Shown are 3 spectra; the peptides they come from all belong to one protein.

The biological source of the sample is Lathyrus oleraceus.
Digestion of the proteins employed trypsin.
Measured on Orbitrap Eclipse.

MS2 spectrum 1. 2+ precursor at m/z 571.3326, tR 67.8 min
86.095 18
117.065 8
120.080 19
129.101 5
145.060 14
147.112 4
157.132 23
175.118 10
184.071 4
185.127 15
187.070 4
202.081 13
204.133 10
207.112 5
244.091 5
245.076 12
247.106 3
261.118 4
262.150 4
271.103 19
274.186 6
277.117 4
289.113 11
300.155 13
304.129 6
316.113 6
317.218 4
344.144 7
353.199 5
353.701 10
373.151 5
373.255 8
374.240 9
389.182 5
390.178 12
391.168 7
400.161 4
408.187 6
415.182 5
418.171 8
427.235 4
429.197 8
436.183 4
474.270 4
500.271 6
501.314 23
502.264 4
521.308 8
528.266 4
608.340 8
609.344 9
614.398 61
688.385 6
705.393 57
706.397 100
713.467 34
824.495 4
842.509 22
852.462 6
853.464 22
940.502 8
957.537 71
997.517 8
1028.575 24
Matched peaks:
m/z 175.118: y1 +R
m/z 274.186: y2 +V
m/z 373.255: y3 +V
m/z 501.314: y4 +Q
m/z 614.398: y5 +L
m/z 713.467: y6 +V
m/z 842.509: y7 +E
m/z 957.537: y8 +D
m/z 1028.575: y9 +A
m/z 185.127: b2 +LA
m/z 300.155: b3 +D
m/z 429.197: b4 +E
m/z 528.266: b5 +V
m/z 824.495: y7-H2O
m/z 940.502: y8-NH3
m/z 157.132: a2
m/z 500.271: a5
m/z 187.070: int. AD
m/z 245.076: int. DE
m/z 316.113: int. ADE
m/z 344.144: int. DEV
m/z 415.182: int. ADEV
m/z 86.095: immonium L/I
Top candidate: LADEVLQVVR
How sure: 99%
Looks chimeric with: SGGSFPSFGLGK/2 at m/z 570.79, with b2 145.060, y1 147.112, b3 202.081, y2 204.133, b4 289.113, y3 317.218, y4 374.240, b5 436.183, y5 521.308, y6 608.340, y7 705.393, y8 852.462

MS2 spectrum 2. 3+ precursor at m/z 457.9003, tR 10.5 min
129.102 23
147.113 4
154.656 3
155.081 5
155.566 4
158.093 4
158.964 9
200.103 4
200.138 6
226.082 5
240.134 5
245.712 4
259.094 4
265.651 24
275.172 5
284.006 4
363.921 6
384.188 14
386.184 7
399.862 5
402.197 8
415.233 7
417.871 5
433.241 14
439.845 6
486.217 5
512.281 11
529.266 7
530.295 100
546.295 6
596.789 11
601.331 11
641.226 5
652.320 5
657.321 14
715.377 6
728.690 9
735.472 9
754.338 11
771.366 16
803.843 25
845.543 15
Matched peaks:
m/z 147.113: y1 +K
m/z 275.172: y2 +Q
m/z 433.241: y4 +GT
m/z 530.295: y5 +P
m/z 265.651: y5^2
m/z 601.331: y6 +A
m/z 715.377: y7 +N
m/z 200.138: b2 +AK
m/z 529.266: b5 +EEA
m/z 657.321: b6 +Q
m/z 771.366: b7 +N
m/z 386.184: b7^2
m/z 129.102: y1-H2O
m/z 415.233: y4-H2O
m/z 512.281: y5-H2O
m/z 754.338: b7-NH3
m/z 155.081: int. PG
m/z 200.103: int. AQ
m/z 259.094: int. EE
m/z 384.188: int. PGTQ
Top candidate: AKEEAQNAPGTQK
How sure: 99%

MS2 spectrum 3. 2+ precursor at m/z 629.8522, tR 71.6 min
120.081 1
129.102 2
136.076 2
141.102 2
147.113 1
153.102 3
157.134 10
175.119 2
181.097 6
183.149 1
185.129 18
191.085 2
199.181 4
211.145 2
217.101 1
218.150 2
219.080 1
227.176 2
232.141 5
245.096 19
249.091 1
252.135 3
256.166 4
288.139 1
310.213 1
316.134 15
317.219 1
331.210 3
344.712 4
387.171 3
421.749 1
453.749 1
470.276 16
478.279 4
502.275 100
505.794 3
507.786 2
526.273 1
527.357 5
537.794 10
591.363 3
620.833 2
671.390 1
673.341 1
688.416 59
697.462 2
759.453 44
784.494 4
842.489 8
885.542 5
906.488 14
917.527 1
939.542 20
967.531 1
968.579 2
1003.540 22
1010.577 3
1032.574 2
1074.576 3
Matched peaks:
m/z 175.119: y1 +R
m/z 232.141: y2 +G
m/z 331.210: y3 +V
m/z 478.279: y4 +F
m/z 591.363: y5 +L
m/z 688.416: y6 +P
m/z 344.712: y6^2
m/z 759.453: y7 +A
m/z 906.488: y8 +M[Oxidation]
m/z 453.749: y8^2
m/z 1003.540: y9 +P
m/z 502.275: y9^2
m/z 1074.576: y10 +A
m/z 537.794: y10^2
m/z 185.129: b2 +LA
m/z 256.166: b3 +A
m/z 671.390: y6-NH3
m/z 842.489: y8-CH4SO
m/z 421.749: y8-CH4SO^2
m/z 939.542: y9-CH4SO
m/z 470.276: y9-CH4SO^2
m/z 1010.577: y10-CH4SO
m/z 505.794: y10-CH4SO^2
m/z 157.134: a2
m/z 183.149: int. PL-CO
m/z 191.085: int. M[Oxidation]A-CO
m/z 211.145: int. PL
m/z 217.101: int. PM[Oxidation]-CO
m/z 219.080: int. M[Oxidation]A
m/z 245.096: int. PM[Oxidation]
m/z 316.134: int. APM[Oxidation]
m/z 387.171: int. AAPM[Oxidation]
m/z 526.273: int. PM[Oxidation]APL
m/z 673.341: int. PM[Oxidation]APLF
m/z 120.081: immonium F
Top candidate: LAAPM[Oxidation]APLFVGR
How sure: 99%

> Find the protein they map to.
DUF676 domain-containing protein (KIW84_071827, A0A9D4VKI8, Pisum sativum).

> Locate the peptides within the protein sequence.
LADEVLQVVR (151-160), LAAPMAPLFVGR (256-267), AKEEAQNAPGTQK (369-381).

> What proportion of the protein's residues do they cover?
The peptides include 35 of the 457 residues of the protein (8%).